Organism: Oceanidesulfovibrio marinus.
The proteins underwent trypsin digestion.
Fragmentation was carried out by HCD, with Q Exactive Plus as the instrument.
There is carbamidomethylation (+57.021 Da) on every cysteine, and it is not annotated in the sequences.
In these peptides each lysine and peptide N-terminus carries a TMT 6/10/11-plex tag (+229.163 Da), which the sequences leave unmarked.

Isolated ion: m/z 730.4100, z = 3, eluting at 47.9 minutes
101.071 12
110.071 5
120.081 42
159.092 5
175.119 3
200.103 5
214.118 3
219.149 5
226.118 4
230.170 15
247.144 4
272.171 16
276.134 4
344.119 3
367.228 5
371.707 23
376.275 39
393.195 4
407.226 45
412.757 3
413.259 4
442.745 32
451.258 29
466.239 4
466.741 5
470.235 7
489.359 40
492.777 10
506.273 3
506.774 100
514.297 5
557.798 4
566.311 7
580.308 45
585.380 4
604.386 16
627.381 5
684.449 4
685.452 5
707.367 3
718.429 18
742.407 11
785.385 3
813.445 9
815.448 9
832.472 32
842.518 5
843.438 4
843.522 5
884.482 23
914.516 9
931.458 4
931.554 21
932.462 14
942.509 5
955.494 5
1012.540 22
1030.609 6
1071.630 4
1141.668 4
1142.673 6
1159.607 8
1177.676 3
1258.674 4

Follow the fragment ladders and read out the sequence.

In neutral form, the 3+ precursor at m/z 730.4100 has a mass of 2188.208 Da.

y-ion ladder, read starting at the C-terminus, from H2O plus a proton (19.018):
y1 376.275: +357.257 = K(+229.16)
y2 489.359: +113.084 = L/I
y3 604.386: +115.027 = D
y4 718.429: +114.043 = N
y5 832.472: +114.043 = N
y7 1030.609: +198.137 = possibly V + V
y8 1177.676: +147.067 = F
End of the y ladder to MH+: 1011.54 = a stretch of undetermined residues

b ions: N-terminus first, starting mass one proton (1.007):
b1 367.228: +366.221 = H with the terminal +229.16
b2 514.297: +147.069 = F
b3 627.381: +113.084 = L/I
b4 742.407: +115.026 = D
b5 813.445: +71.038 = A
b6 884.482: +71.037 = A
b7 1012.540: +128.058 = Q
b8 1159.607: +147.067 = F
b9 1258.674: +99.067 = V

b 1258.674 plus y 832.472 differs from the neutral mass plus two protons by 99.08 = V

The spectrum matches HFLDAAQFVVNNDLK, whose calculated mass is 2188.205 Da. Note that the steps do not separate L from I.

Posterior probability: 0.99
Matched peaks:
376.275: y1
489.359: y2
604.386: y3
718.429: y4
832.472: y5
1030.609: y7
1177.676: y8
367.228: b1
514.297: b2
627.381: b3
742.407: b4
371.707: b4 2+
813.445: b5
407.226: b5 2+
884.482: b6
442.745: b6 2+
1012.540: b7
506.774: b7 2+
1159.607: b8
580.308: b8 2+
1258.674: b9
815.448: y5-NH3
914.516: y6-NH3
200.103: internal AQ
214.118: internal VN
219.149: internal FV-CO
247.144: internal FV
276.134: internal QF
344.119: internal NND
101.071: Q immonium
110.071: H immonium
120.081: F immonium
230.170: cleaved tag